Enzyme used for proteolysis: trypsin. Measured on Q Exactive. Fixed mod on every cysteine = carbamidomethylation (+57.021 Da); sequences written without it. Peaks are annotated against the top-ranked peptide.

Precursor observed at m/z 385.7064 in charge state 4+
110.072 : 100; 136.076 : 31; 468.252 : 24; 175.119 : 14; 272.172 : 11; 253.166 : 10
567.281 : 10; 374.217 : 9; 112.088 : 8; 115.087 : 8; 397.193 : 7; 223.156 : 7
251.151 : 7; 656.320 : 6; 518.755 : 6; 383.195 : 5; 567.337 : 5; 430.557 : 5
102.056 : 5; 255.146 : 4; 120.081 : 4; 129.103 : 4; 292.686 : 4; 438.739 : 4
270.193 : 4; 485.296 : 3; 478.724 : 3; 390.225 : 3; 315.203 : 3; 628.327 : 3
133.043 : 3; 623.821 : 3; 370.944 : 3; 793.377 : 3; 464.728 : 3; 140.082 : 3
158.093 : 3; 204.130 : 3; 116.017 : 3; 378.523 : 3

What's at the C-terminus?
Arginine (R).

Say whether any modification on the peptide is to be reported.
None to report.

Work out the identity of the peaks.
175.119 [y1 +R]; 272.172 [y2 +P]; 485.296 [y4 +GR]; 292.686 [y5 2+ +V]; 374.217 [y6 2+ +Y]; 438.739 [y7 2+ +E]; 518.755 [y8 2+ +C]; 567.281 [y9 2+ +P]; 378.523 [y9 3+]; 430.557 [y10 3+ +R]; 468.252 [y11 3+ +L]; 251.151 [b2 +HL]; 204.130 [b3 2+ +R]; 793.377 [b6 +PCE]; 397.193 [b6 2+]; 478.724 [b7 2+ +Y]; 158.093 [y1-NH3]; 255.146 [y2-NH3]; 567.337 [y5-NH3]; 390.225 [b3-NH3]; 223.156 [a2]; 270.193 [LR internal]; 102.056 [imm E]; 110.072 [imm H]; 112.088 [imm R-NH3]; 133.043 [imm C(cam)]; 136.076 [imm Y]

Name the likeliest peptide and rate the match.
HLRPCEYVGRPR (very high, 99%)

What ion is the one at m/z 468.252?
The annotation at m/z 468.252 is y11 3+, which stands for the last 11 residues (LRPCEYVGRPR), charge 3+.

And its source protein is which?
Thiol proteinase inhibitor (KNG1, F7C0D9), residues 405 to 416.

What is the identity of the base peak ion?
m/z 110.072 is due to imm H, that is, the immonium ion of histidine.